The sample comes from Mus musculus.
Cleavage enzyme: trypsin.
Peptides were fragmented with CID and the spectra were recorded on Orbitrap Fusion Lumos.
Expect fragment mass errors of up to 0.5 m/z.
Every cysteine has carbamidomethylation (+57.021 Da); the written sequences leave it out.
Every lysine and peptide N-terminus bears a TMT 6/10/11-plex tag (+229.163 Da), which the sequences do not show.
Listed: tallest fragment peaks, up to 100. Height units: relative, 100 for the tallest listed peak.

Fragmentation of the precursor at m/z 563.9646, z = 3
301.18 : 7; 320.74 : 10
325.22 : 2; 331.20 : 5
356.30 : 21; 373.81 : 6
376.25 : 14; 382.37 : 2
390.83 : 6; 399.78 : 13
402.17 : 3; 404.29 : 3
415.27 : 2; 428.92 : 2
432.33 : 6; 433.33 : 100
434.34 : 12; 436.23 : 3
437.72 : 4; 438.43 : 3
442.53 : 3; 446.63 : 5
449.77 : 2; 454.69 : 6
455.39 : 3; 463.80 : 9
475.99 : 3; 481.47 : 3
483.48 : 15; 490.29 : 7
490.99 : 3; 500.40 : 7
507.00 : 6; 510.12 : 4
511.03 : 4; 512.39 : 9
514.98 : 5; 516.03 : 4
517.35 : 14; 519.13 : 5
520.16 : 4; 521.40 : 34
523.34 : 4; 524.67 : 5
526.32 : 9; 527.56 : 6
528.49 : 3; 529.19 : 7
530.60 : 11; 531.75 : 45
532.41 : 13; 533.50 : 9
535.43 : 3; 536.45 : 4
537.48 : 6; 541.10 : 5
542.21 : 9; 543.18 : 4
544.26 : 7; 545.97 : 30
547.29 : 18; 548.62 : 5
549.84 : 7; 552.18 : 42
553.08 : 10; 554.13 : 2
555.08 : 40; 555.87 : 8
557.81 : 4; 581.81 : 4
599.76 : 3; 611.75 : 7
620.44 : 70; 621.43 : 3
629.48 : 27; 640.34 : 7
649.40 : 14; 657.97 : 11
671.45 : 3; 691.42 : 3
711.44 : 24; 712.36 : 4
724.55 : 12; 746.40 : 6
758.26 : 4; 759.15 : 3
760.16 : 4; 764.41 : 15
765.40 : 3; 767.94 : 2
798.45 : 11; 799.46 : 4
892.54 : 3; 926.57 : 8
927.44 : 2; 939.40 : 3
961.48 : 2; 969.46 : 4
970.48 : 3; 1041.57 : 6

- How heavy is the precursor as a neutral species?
  1688.872 Da, calculated as (m/z − 1.00728) × 3.

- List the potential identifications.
  APQNASQDSEGK
Confidence: 99%

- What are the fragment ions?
  301.18 b1, 320.74 b4++, 356.30 b5++, 376.25 y1, 399.78 b6++, 433.33 y2, 434.34 y2 13C, 463.80 b7++, 490.29 y7++, 512.39 b8-H2O++, 521.40 b8++, 526.32 b3, 620.44 b10-H2O++, 629.48 b10++, 640.34 b4, 649.40 y4, 657.97 b11++, 711.44 b5, 712.36 b5 13C, 746.40 y5-H2O, 764.41 y5, 765.40 y5 13C, 798.45 b6, 799.46 b6 13C, 892.54 y6, 926.57 b7, 927.44 b7 13C, 1041.57 b8